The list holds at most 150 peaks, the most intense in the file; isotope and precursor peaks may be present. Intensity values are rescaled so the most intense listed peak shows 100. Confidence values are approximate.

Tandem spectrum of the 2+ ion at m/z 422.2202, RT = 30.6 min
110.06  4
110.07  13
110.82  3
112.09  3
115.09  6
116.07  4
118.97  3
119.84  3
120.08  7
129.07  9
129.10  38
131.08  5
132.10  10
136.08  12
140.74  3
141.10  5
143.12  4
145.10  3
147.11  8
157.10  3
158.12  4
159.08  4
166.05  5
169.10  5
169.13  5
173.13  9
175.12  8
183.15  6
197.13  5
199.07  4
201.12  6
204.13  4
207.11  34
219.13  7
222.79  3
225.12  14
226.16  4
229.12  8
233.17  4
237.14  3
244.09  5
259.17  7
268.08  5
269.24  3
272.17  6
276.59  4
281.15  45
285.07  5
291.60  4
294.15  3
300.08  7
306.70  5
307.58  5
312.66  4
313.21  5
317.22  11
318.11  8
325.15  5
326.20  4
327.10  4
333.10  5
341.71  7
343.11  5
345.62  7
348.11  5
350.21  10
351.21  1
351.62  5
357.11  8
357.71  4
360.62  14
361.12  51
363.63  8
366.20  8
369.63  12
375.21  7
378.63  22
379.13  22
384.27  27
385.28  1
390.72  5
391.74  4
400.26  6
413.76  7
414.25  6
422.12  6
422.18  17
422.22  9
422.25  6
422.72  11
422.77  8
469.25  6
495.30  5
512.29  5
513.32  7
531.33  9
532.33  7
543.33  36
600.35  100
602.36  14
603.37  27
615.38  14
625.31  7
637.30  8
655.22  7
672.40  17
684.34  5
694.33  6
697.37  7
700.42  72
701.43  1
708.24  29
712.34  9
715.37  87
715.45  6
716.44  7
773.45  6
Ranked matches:
1. GADGPRASL, confident
Modifications: none
Molecular formula: C34H58N12O13
Mass error: +1.4 ppm
Intensity explained: 24%
Cleavages seen: 5 of 8
From protein: Protein FAM110C (FAM110C, Q1W6H9)
Species: Homo sapiens
Observed mass: 842.426 Da
What each peak is: 132.10 = y1 | 219.13 = y2 | 543.33 = y5 | 272.17 = y5(2+) | 600.35 = y6 | 715.37 = y7 | 129.07 = b2 | 244.09 = b3 | 625.31 = b7 | 712.34 = b8 | 201.12 = y2-H2O | 697.37 = y7-H2O | 694.33 = b8-H2O | 684.34 = a8 | 112.09 = immonium R-NH3

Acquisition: The sample derives from Homo sapiens. The sample: material: primary tumor tissue (colon); clinical group: colorectal adenocarcinoma; extract: HLA class I peptides (W6/32 immunoprecipitation). The peptides were analyzed without enzymatic digestion. Source instrument: Orbitrap Ascend.